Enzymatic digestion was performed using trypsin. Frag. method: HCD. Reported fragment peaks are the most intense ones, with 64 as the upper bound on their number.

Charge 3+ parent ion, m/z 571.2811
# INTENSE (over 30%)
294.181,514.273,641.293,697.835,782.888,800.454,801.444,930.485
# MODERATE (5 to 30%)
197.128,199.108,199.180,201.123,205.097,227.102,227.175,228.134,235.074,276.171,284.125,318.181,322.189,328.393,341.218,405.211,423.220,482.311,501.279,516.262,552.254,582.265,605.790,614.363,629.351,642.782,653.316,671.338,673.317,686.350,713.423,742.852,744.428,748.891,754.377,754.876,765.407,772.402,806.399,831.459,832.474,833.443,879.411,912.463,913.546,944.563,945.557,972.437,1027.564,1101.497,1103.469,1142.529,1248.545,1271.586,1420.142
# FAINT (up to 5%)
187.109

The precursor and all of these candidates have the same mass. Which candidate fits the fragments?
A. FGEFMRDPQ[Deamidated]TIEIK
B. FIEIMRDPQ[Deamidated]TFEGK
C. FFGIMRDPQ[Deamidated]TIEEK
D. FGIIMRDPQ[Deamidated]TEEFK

Option D: FGIIMRDPQ[Deamidated]TEEFK. The matched b and y ions number 3 for A, 1 for B, 2 for C and 11 for D.

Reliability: very high
Matched peaks:
782.89,y_13++
697.84,y_11++
641.29,y_10++
294.18,y_2
930.49,b_8
754.88,y_12++ isotope
879.41,y_7
205.10,b_2
754.38,y_12++
318.18,b_3
653.32,y_5
405.21,y_3-H2O
199.18,internal-II-CO
227.10,internal-PQ[Deamidated]
516.26,internal-IMRD
199.11,internal-PQ[Deamidated]-CO
227.18,internal-II
423.22,y_3
276.17,y_2-H2O